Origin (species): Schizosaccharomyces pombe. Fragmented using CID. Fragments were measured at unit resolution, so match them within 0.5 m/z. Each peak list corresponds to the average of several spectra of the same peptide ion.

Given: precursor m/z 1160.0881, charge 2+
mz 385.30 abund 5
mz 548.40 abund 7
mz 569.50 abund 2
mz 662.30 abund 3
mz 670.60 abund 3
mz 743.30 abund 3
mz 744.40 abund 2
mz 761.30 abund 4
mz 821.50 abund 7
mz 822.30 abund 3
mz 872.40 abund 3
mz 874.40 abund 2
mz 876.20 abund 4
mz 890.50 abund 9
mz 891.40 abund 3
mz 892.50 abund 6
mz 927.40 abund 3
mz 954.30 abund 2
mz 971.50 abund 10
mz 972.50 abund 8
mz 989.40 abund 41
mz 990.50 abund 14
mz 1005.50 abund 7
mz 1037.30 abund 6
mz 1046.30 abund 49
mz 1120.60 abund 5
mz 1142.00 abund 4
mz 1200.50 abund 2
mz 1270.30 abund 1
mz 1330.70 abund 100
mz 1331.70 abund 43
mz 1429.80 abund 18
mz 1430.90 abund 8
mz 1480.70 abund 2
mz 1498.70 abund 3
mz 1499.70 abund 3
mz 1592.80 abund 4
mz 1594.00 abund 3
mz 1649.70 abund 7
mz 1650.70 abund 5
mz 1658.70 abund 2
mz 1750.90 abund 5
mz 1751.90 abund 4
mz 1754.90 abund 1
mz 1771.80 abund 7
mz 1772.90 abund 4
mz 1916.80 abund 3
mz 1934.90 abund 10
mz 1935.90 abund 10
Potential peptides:
1. IDPNETGYVPLDLAC(cam)LYPLR: 0.99
PTMs: carbamidomethylation on C15; Molecular formula: C105H163N25O32S; Bonds covered: 12 of 19; Protein: Intermembrane lipid transfer protein vps1302 (vps1302, O42926)
Annotated peaks:
385.30,y3
548.40,y4
821.50,y6
872.40,b8-H2O
874.40,y7-H2O
876.20,y15 2+
890.50,b8
891.40,b8 M+1
892.50,y7
971.50,b9-H2O
989.40,b9
990.50,b9 M+1
1005.50,y8
1046.30,y18 2+
1120.60,y9
1330.70,y11
1331.70,y11 M+1
1429.80,y12
1430.90,y12 M+1
1480.70,b14-H2O
1498.70,b14
1499.70,b14 M+1
1592.80,y13
1594.00,y13 M+1
1658.70,b15
1750.90,y15
1751.90,y15 M+1
1754.90,b16-NH3
1771.80,b16
1772.90,b16 M+1
1916.80,b17-H2O
1934.90,b17
1935.90,b17 M+1